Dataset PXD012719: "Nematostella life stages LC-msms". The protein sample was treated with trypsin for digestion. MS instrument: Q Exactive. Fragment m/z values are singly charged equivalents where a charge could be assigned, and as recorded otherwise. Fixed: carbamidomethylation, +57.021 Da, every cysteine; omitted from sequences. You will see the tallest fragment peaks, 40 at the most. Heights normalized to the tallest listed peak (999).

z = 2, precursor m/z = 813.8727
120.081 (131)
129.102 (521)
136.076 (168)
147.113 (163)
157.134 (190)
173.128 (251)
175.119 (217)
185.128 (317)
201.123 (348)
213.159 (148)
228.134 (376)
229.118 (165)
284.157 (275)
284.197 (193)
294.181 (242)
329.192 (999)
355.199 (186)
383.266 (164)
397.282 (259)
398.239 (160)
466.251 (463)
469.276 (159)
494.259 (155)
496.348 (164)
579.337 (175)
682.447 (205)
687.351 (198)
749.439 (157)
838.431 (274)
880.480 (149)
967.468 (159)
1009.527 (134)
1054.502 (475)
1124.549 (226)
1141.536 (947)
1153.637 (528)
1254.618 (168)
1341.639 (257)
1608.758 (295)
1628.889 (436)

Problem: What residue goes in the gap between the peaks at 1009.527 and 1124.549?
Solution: They sit 115.022 apart, and that matches aspartate (D) (residue mass 115.027).

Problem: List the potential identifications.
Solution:
1. DLNCDEMGLIHPGR, probability 99%

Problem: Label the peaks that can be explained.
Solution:
175.119,y_1+
329.192,y_3+
466.251,y_4+
579.337,y_5+
749.439,y_7+
880.480,y_8+
1009.527,y_9+
1124.549,y_10+
229.118,b_2+
201.123,a_2+
284.197,internal-GLI

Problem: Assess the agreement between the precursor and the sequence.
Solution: Taking 813.8718 as the calculated m/z, the error equals +1.1 ppm.

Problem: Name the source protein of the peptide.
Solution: DUF3598 domain-containing protein (NEMVEDRAFT_v1g239771, A7RPG4), residues 83 to 96.

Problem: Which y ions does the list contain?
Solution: y1, y3, y4, y5, y7, y8, y9 and y10.

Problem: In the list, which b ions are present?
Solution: b2.